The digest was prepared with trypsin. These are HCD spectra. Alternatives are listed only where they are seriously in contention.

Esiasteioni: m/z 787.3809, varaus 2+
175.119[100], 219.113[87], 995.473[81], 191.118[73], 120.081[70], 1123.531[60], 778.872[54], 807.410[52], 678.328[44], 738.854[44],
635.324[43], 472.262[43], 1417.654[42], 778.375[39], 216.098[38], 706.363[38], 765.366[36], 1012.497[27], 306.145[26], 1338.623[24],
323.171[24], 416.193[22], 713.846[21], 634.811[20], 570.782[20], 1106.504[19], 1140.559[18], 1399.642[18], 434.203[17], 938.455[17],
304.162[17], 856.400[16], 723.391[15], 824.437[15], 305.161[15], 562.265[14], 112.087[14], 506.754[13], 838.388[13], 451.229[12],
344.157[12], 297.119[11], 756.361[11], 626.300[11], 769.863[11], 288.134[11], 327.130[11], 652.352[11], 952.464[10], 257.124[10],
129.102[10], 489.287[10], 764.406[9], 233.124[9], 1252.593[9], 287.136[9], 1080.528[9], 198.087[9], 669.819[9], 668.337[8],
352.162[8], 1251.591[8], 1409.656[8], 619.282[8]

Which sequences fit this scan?
FASQQGMTAYGTRR (confidence 99%)

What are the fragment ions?
y1 (175.119); b2 (219.113); y9-NH3 (995.473); a2 (191.118); imm(F) (120.081); y10-NH3 (1123.531); p-NH3^2 (778.872); y7-NH3 (807.410); y12^2 (678.328); y5-NH3 (635.324); y4-NH3 (472.262); p-H2O^2 (778.375); SQ internal (216.098); y6-NH3 (706.363); y9 (1012.497); b3 (306.145); y12-NH3 (1338.623); b4-H2O (416.193); y13^2 (713.846); y11^2 (634.811); y10^2 (570.782); y10 (1140.559); b13 (1399.642); b4 (434.203); y8-NH3 (938.455); y6 (723.391); y7 (824.437); b5 (562.265); imm(R-NH3) (112.087); y9^2 (506.754); SQQ internal (344.157); y11-NH3^2 (626.300); b3-H2O (288.134); y5 (652.352); QQ internal (257.124); y4 (489.287); y11-NH3 iso1 (1252.593); ASQ internal (287.136); SQ-H2O internal (198.087); y12-NH3^2 (669.819); y11-NH3 (1251.591); y13-NH3 (1409.656); b6 (619.282)

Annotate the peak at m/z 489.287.
You are looking at y4 at m/z 489.287, which corresponds to the last 4 residues (GTRR), charge 1+.

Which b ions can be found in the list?
b2, b3, b4, b5, b6 and b13.

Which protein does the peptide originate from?
Calponin-1 (CNN1, P51911), residues 173 to 186.